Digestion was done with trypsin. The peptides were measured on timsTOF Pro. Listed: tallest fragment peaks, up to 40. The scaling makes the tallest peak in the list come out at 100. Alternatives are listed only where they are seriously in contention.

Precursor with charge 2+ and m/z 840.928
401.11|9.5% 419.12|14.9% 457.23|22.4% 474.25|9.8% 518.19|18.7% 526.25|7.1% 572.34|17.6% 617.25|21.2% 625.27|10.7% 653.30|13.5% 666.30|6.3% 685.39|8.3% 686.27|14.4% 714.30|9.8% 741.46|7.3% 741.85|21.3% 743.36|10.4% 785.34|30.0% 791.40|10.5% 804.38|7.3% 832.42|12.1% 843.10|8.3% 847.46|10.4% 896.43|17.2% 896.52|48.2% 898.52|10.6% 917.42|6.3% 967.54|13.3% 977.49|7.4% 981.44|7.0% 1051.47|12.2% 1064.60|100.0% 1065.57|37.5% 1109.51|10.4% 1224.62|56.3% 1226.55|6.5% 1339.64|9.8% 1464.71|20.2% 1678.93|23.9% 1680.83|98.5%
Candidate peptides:
1) VVEEC[+57.0215]PAPNLPASVAK, 90%
Modifications: carbamidomethylation on C5; Monoisotopic mass: 1679.8553 Da; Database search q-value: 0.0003; Residues the ladder does not order: P8-L10, P11-K16
Explained peaks:
457.23,b4
518.19,internal VEEC[+57.0215]
572.34,y6
617.25,b5
714.30,b6
741.85,y14²⁺
785.34,b7
791.40,y15²⁺
832.42,precursor-NH3²⁺
896.52,y9
967.54,y10
1064.60,y11
1109.51,b10
1224.62,y12
1464.71,y14-H2O
1680.83,precursor